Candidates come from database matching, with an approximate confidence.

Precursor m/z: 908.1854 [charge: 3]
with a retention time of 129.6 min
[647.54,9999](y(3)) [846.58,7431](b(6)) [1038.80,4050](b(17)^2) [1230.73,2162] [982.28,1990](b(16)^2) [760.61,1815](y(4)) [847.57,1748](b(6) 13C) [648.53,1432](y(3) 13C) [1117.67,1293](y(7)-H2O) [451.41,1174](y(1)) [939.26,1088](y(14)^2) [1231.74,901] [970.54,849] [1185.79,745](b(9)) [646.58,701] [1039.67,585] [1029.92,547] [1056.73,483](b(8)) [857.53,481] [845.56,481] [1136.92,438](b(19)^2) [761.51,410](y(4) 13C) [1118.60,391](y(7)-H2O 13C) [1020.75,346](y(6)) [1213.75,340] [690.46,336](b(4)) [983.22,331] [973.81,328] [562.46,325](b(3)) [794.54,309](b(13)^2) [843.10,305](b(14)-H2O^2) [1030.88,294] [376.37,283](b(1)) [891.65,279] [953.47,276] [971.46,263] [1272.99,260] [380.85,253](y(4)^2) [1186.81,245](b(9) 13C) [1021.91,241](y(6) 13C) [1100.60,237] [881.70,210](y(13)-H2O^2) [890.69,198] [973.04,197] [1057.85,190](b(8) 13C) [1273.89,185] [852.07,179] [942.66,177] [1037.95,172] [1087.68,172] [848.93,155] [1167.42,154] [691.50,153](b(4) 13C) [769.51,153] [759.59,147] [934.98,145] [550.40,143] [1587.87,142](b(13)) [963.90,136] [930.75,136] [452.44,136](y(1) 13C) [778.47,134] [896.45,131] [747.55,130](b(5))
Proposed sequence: [TMTpro]-ASVQGVPLESSNNDIFLPVK[TMTpro] 99%
Explained intensity: 76%
Source protein: Mis18-binding protein 1 (MIS18BP1, Q6P0N0)
Taxon: Homo sapiens
Measured neutral mass: 2721.534 Da
Residues whose order the peaks leave open: S2-V3, P7-L8, S10-N13, I15-F16, P18-V19

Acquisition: The sample was taken from Homo sapiens. Recorded for this sample: strain: Ramos; material: cells. Proteolysis: trypsin. Spectra were acquired by CID fragmentation. The fragment scans are low resolution (about ±0.5 m/z).